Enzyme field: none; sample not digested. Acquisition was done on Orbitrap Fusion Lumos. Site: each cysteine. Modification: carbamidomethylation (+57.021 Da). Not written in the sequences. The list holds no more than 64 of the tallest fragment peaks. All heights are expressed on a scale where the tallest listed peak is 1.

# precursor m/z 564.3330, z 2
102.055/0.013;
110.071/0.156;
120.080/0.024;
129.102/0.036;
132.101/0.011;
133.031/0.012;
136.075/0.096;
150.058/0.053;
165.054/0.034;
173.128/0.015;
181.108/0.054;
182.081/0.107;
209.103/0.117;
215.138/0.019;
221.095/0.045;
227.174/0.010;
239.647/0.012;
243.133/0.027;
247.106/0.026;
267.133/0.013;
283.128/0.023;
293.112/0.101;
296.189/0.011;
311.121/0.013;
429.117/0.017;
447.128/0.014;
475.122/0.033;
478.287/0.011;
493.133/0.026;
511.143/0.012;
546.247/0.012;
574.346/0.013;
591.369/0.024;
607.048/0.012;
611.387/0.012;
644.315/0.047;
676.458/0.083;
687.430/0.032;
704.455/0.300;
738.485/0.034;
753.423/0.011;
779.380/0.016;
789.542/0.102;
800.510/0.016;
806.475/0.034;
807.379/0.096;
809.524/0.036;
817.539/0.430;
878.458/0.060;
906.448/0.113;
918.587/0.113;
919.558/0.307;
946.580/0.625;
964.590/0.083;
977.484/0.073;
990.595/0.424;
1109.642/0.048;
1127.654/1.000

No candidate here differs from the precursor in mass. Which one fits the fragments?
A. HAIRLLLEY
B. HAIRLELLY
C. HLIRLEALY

Choice A (HAIRLLLEY). Matched b and y ions by option: 13 for A, 10 for B and 3 for C.

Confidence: 0.99
What each peak is:
1127.654	parent
946.580	b8
817.539	b7
990.595	y8
919.558	y7
704.455	b6
110.071	imm(H)
209.103	b2
918.587	a8
182.081	y1
789.542	a7
293.112	y2-H2O
136.075	imm(Y)
676.458	a6
181.108	a2
806.475	y6
687.430	b6-NH3
243.133	int. LE
591.369	b5
215.138	int. LE-CO
800.510	b7-NH3
574.346	b5-NH3
102.055	imm(E)
311.121	y2
239.647	b4++
478.287	b4
296.189	b5++
227.174	int. LL